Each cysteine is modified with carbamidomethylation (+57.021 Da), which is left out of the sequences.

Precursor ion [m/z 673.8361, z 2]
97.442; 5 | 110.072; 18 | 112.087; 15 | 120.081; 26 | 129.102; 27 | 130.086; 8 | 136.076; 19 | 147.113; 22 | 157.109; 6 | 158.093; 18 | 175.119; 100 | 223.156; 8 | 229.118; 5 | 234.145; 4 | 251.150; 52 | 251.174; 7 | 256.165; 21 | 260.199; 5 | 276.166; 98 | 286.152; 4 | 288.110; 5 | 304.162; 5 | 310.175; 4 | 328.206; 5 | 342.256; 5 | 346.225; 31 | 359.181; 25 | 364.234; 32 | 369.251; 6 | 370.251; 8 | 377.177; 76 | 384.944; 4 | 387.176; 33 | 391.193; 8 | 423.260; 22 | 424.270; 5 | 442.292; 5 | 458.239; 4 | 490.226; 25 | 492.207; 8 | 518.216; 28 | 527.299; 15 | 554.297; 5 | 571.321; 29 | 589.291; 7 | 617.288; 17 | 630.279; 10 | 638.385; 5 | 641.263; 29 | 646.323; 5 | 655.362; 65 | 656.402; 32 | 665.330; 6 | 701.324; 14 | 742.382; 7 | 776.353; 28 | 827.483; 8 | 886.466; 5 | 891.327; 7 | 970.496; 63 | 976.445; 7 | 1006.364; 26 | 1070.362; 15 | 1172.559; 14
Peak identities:
* 175.119 = y1
* 377.177 = y3
* 970.496 = b9
* 571.321 = b5
* 776.353 = y7
* 158.093 = y1-NH3
* 112.087 = R-NH3 immonium
* 701.324 = y6-H2O
* 1172.559 = b11
* 492.207 = y4
* 742.382 = b7
* 665.330 = precursor-NH3²⁺
* 157.109 = y1-H2O
* 554.297 = b5-NH3
Rank 1: RLVSDGNIN[Deamidated]SDR - more likely than not
Neutral mass: 1345.658 Da

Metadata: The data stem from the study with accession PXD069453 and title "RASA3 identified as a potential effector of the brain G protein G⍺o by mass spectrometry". The biological material was derived from Mus musculus. Conditions of this sample: material: whole brain lysate immunoprecipitate; treatment: anti-Gαo IP, GDP; dose: 100 µM nucleotide; extract: gel plug in-gel tryptic digest. Protease for the digest: trypsin. Measured on Q Exactive Plus.